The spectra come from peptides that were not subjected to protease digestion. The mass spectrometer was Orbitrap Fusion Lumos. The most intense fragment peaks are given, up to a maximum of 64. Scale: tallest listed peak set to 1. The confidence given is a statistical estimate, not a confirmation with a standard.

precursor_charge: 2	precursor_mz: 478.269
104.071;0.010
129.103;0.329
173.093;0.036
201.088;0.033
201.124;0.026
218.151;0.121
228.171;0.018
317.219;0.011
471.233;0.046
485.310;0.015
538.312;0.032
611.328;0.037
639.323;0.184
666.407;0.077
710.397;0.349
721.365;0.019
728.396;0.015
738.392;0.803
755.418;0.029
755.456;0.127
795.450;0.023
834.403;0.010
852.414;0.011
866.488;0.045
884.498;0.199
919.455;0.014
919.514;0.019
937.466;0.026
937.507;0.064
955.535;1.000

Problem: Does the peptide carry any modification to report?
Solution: No, nothing to report.

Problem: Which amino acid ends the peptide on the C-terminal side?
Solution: It is alanine (A).

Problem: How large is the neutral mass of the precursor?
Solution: 954.523 Da [(m/z − 1.00728) × 2].

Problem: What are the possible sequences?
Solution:
  AENRPAVKA, 99%

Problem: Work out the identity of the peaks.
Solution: 173.093 (a2), 201.088 (b2), 201.124 (y2-NH3), 218.151 (y2), 228.171 (int(VK)), 317.219 (y3), 471.233 (b4), 485.310 (y5), 611.328 (a6), 639.323 (b6), 710.397 (a7), 721.365 (b7-NH3), 738.392 (b7), 755.456 (y7), 866.488 (b8), 884.498 (y8), 955.535 (parent)

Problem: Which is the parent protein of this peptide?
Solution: V-type proton ATPase 116 kDa subunit a 3 (TCIRG1, Q13488), residues 423 to 431.

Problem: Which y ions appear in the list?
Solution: y2, y3, y5, y7 and y8.